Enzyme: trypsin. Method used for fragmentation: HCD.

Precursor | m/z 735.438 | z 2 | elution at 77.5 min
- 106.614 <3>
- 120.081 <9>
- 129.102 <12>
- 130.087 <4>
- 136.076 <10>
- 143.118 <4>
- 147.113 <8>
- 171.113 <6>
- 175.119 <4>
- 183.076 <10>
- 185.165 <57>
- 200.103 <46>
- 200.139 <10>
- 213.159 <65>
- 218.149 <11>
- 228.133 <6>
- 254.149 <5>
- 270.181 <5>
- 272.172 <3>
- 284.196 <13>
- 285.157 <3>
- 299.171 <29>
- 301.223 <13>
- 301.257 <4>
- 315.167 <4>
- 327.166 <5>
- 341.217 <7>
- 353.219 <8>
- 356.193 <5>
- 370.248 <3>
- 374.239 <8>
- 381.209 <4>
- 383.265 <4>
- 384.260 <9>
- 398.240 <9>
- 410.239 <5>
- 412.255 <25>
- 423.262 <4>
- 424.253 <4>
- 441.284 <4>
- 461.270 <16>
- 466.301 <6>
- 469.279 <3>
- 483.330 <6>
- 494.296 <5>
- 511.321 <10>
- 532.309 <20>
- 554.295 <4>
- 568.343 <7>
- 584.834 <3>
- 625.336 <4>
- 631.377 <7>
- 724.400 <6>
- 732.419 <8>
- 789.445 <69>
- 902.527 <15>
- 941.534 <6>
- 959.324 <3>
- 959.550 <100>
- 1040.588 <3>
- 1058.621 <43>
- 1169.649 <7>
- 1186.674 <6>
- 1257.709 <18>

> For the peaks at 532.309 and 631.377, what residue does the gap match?
The observed gap, 99.068, agrees with the residue mass of valine (V), 99.068.

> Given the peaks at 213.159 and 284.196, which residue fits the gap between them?
The separation is 71.037, consistent with alanine (A) at residue mass 71.037.

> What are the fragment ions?
| m/z | ion |
|---|---|
| 129.102 | y1-H2O |
| 130.087 | y1-NH3 |
| 143.118 | internal VA-CO |
| 147.113 | y1 |
| 171.113 | internal VA |
| 185.165 | a2 |
| 200.103 | internal AQ |
| 200.139 | y2-H2O |
| 213.159 | b2 |
| 218.149 | y2 |
| 228.133 | internal QV |
| 270.181 | internal VGI |
| 284.196 | b3 |
| 285.157 | internal QVG |
| 299.171 | internal VAQ |
| 315.167 | internal VASG |
| 356.193 | internal AQVG |
| 374.239 | y4 |
| 384.260 | a4 |
| 398.240 | internal VAQV |
| 412.255 | b4 |
| 461.270 | y5 |
| 483.330 | a5 |
| 494.296 | b5-NH3 |
| 511.321 | b5 |
| 532.309 | y6 |
| 568.343 | b6 |
| 584.834 | y13-H2O²⁺ |
| 631.377 | y7 |
| 732.419 | y8 |
| 789.445 | y9 |
| 902.527 | y10 |
| 941.534 | y11-H2O |
| 959.550 | y11 |
| 1058.621 | y12 |
| 1169.649 | y13-NH3 |
| 1186.674 | y13 |
| 1257.709 | y14 |

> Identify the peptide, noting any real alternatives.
{"LVAQVGIGTVASGVAK": "99%"}

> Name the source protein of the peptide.
Glutamate synthase domain-containing protein (PANT1444_LOCUS3180, A0A7S0HEX5, Phaeocystis antarctica), residues 28 to 43.